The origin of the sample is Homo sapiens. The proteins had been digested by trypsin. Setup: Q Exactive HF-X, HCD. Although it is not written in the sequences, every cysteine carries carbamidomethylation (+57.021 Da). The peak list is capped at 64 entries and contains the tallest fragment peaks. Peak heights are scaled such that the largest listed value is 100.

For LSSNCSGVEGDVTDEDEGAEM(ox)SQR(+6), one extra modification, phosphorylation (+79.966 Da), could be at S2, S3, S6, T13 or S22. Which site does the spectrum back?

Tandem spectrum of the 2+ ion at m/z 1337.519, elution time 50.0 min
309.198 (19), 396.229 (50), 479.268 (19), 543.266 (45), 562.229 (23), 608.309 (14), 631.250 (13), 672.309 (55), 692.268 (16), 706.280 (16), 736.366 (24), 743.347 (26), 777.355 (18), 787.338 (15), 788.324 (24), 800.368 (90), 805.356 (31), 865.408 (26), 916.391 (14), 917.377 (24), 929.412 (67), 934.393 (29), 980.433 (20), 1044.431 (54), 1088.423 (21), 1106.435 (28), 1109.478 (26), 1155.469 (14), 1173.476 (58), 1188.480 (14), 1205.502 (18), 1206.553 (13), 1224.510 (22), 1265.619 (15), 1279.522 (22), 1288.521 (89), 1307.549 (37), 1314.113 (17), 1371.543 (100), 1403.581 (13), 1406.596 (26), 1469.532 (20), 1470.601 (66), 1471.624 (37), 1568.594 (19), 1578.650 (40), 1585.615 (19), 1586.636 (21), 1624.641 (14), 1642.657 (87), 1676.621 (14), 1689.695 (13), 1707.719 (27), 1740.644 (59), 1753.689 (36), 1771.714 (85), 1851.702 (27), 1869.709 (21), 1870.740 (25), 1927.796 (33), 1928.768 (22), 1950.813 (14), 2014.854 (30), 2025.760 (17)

Placement on T13 fits b8+ at 805.356, b9+ at 934.393 and y15+ at 1740.644; placement on S6 does not. A fit to y7+ at 800.368, y8+ at 929.412 and y10+ at 1173.476 is obtained with T13 and not with S22. The ions b8+ at 805.356, b9+ at 934.393 and y15+ at 1740.644 fit T13 and not S3. The modification is assigned to T13: LSSNCSGVEGDVT(ph)DEDEGAEM(ox)SQR(+6).

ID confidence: 99%
Peaks accounted for: 309.198 y2+; 396.229 y3+; 479.268 y4-CH4SO+; 543.266 y4+; 562.229 b5+; 608.309 y5-CH4SO+; 631.250 b6-H2O+; 672.309 y5+; 706.280 b7+; 736.366 y7-CH4SO+; 743.347 y6+; 777.355 a8+; 787.338 b8-H2O+; 788.324 b8-NH3+; 800.368 y7+; 805.356 b8+; 865.408 y8-CH4SO+; 916.391 b9-H2O+; 917.377 b9-NH3+; 929.412 y8+; 934.393 b9+; 980.433 y9-CH4SO+; 1044.431 y9+; 1088.423 b11-H2O+; 1106.435 b11+; 1109.478 y10-CH4SO+; 1155.469 y10-H2O+; 1173.476 y10+; 1188.480 b12-NH3+; 1205.502 b12+; 1224.510 y11-CH4SO+; 1288.521 y11+; 1371.543 y12-H3PO4+; 1403.581 b14-H3PO4+; 1469.532 y12+; 1470.601 y13-H3PO4+; 1568.594 y13+; 1585.615 y14-H3PO4+; 1642.657 y15-H3PO4+; 1740.644 y15+; 1771.714 y16-H3PO4+; 1851.702 y16-H2O+; 1869.709 y16+; 1870.740 y17-H3PO4+; 1927.796 y18-H3PO4+; 2014.854 y19-H3PO4+; 2025.760 y18+